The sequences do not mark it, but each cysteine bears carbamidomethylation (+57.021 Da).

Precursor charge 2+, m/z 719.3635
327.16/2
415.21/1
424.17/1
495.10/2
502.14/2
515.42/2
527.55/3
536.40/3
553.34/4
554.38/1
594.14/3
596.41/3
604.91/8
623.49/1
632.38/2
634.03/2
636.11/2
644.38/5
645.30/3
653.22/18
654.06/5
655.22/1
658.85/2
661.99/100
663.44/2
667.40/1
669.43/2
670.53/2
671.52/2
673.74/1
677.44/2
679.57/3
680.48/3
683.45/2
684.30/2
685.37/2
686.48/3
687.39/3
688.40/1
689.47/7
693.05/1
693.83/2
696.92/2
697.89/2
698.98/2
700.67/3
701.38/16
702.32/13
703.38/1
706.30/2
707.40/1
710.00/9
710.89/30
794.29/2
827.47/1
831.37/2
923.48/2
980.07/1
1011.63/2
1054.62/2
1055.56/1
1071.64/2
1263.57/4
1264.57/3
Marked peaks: 515.42 = y4, 644.38 = y5, 536.40 = y10 2+, 604.91 = y11 2+, 661.99 = y12 2+, 594.14 = b6, 923.48 = b9, 1263.57 = b12, 1054.62 = y10-NH3, 653.22 = y12-H2O 2+ or y12-NH3 2+, 710.00 = p-H2O 2+, 1055.56 = y10-NH3 isotope, 1264.57 = b12 isotope
Putative peptide: DNHGAVAEEALRR (prob. 0.99)
Modified residues: none | Chemical formula: C58H96N22O21 | Calculated monoisotopic mass: 1436.7120 Da | Share of listed intensity explained: 50% | Protein match: Uncharacterized protein (CHLRE_09g388200v5, A8IZK3) | Order not fixed by the main ion series: G4-V6, A7-E8, A10-R12

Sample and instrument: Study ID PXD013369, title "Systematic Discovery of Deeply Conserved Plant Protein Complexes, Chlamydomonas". Species: Chlamydomonas reinhardtii. enzyme=trypsin. Fragment tolerance: 0.5 m/z.